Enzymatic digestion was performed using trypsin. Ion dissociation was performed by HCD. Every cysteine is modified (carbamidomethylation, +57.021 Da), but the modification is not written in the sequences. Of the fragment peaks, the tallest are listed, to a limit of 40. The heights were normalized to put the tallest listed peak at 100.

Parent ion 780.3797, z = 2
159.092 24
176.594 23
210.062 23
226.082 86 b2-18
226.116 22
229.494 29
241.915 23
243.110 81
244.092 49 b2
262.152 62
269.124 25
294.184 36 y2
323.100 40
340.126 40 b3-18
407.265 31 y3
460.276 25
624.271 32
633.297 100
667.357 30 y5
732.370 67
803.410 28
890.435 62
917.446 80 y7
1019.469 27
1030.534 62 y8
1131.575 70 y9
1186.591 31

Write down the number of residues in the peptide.
It contains 13 residues.

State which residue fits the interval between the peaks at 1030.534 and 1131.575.
The two peaks differ by 101.041; this matches threonine (T), residue mass 101.048.

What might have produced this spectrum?
1. ENNATLSYMELFK (99%)

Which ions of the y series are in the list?
y2, y3, y5, y7, y8 and y9.

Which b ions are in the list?
b2.

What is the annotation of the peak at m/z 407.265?
At m/z 407.265: y3, corresponding to the last 3 residues (LFK), charge 1+.

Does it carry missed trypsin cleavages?
None present.